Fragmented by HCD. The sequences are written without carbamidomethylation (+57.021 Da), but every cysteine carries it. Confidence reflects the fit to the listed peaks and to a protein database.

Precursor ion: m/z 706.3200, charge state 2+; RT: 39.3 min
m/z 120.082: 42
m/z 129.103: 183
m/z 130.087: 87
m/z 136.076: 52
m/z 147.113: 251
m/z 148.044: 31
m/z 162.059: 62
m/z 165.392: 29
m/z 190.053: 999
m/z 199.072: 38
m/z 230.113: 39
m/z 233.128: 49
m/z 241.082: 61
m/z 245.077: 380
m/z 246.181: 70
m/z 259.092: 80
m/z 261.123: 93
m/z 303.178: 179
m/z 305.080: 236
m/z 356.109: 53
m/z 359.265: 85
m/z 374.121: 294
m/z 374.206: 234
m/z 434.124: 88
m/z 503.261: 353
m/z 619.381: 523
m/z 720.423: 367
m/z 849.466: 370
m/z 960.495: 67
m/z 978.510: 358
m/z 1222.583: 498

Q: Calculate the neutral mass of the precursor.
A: 1410.625 Da, where the mass equals 2 times (m/z − 1.00728).

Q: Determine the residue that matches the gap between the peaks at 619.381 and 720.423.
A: The interval measures 101.042 and matches threonine (T), residue mass 101.048.

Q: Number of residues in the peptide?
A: The peptide has 11 residues.

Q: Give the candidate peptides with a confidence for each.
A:
- (ac)-M(ox)DEEETPYLVK, 0.99

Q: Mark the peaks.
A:
| m/z | ion |
|---|---|
| 129.103 | y1-H2O |
| 130.087 | y1-NH3 |
| 136.076 | Y immonium |
| 147.113 | y1 |
| 162.059 | a1 |
| 190.053 | b1 |
| 233.128 | PY-CO internal |
| 241.082 | b2-CH4SO |
| 245.077 | DE internal |
| 246.181 | y2 |
| 259.092 | EE internal |
| 261.123 | PY internal |
| 305.080 | b2 |
| 356.109 | DEE-H2O internal |
| 359.265 | y3 |
| 374.121 | DEE internal |
| 374.206 | PYL internal |
| 434.124 | b3 |
| 619.381 | y5 |
| 720.423 | y6 |
| 849.466 | y7 |
| 960.495 | y8-H2O |
| 978.510 | y8 |
| 1222.583 | y10 |

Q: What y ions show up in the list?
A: y1, y2, y3, y5, y6, y7, y8 and y10.